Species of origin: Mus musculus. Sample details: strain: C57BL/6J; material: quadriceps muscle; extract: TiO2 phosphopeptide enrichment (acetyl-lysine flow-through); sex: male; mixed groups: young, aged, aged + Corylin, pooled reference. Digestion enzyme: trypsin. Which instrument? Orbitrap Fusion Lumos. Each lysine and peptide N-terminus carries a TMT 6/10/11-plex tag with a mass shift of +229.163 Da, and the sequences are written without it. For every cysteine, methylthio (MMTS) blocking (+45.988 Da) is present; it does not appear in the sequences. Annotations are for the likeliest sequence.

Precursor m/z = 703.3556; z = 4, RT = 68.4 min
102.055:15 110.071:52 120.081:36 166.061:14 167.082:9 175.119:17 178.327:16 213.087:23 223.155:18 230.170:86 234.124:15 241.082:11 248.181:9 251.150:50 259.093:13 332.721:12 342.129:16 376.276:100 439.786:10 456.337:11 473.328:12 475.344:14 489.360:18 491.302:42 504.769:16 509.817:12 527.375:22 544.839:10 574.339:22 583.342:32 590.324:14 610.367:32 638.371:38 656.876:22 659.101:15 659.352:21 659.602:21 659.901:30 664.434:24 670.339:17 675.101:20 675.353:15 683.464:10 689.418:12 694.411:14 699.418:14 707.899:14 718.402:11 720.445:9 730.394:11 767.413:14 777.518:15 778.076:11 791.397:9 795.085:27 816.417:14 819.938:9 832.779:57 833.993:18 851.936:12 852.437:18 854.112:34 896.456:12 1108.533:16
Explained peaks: 376.276 -> y1, 230.170 -> whole tag, 110.071 -> immonium H, 120.081 -> immonium F, 583.342 -> b9^2, 664.434 -> b4, 574.339 -> b9-18^2, 527.375 -> b3, 656.876 -> b10^2, 342.129 -> int PDE, 102.055 -> immonium E, 777.518 -> b5, 332.721 -> b4^2, 509.817 -> b8-18^2, 456.337 -> b2, 439.786 -> b6^2
Proposed peptide: ILAHLTGTEFMQDPDEEFMK (0.90)
Mods: only the fixed ones | Theoretical neutral mass: 2809.4072 Da | Precursor error: -5.0 ppm | Share of listed intensity explained: 36% | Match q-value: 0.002 | Source protein: PDZ and LIM domain protein 7 (Pdlim7, Q3TJD7) | Protein positions: 169-188 | Organism: Mus musculus